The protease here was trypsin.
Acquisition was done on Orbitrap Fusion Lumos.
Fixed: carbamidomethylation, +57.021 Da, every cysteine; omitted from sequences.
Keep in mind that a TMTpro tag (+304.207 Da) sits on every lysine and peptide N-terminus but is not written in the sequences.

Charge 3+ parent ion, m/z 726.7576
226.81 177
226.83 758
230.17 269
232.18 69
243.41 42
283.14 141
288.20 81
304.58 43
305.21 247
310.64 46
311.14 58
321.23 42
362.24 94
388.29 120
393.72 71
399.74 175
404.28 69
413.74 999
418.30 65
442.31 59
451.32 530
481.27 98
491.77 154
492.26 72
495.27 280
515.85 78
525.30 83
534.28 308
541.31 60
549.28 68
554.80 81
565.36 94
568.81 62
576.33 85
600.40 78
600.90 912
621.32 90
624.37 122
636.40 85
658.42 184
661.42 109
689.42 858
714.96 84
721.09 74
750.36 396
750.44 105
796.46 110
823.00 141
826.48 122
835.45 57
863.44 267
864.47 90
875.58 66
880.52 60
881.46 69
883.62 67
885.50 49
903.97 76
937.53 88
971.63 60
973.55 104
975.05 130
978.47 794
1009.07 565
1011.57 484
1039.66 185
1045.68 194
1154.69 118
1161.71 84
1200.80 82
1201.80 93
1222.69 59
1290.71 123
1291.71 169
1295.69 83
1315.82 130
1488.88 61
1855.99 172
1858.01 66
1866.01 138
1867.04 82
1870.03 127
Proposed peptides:
#1 GGDSELN[+0.9840]GLFKK [very high, 99%]
Modified residues: deamidation on N7 | Molecular formula: C79[13C]21H163N17[15N]6O29 | Monoisotopic mass: 2177.2514 Da | Intensity explained: 34% | Bond coverage: 10 of 11 | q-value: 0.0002 | From protein: Chaperone protein ClpB (clpB, Q6MIV0) | Protein positions: 113-124 | Neutral mass: 2177.251 Da | Order not shown by the fragments: G8-L9
Ion assignments: {"305.21": "intact tag", "362.24": "b1", "442.31": "y2²⁺", "451.32": "y1", "515.85": "y3²⁺", "534.28": "b3", "600.90": "y5²⁺", "621.32": "b4", "658.42": "y6²⁺", "714.96": "y7²⁺", "721.09": "precursor-NH3³⁺", "750.36": "b5", "823.00": "y9²⁺", "835.45": "a6", "863.44": "b6", "880.52": "y10²⁺", "883.62": "y2", "978.47": "b7", "1200.80": "y5", "1201.80": "y5+i", "1315.82": "y6"}